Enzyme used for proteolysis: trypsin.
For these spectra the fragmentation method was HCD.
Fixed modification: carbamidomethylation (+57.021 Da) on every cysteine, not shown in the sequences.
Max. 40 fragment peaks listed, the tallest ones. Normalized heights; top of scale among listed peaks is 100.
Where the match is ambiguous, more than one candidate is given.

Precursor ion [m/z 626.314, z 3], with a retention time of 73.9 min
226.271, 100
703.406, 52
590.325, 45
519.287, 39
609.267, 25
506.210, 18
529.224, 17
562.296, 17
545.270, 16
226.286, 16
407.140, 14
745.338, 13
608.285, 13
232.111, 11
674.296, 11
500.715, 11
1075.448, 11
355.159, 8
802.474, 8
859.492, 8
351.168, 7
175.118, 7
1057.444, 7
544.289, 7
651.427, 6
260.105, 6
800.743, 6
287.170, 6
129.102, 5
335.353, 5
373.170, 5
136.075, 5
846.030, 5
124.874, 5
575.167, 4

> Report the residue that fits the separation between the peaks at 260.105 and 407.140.
For a gap of 147.035, the match is methionine (M) with oxidation, with residue mass 147.035.

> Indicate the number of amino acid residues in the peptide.
Number of residues: 19.

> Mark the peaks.
175.118 is y1, 232.111 is a2, 260.105 is b2, 355.159 is internal PAAD, 407.140 is b3, 506.210 is b4, 519.287 is y5, 590.325 is y6, 674.296 is b6, 703.406 is y7, 745.338 is b7, 802.474 is y8, 859.492 is y9, 1057.444 is b11-H2O, 1075.448 is b11

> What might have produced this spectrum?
{"CVM[Oxidation]VPAADGTGVLAGSSIR": 0.99}

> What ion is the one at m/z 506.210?
It is b4 at m/z 506.210: the first 4 residues (CVMV), charge 1+.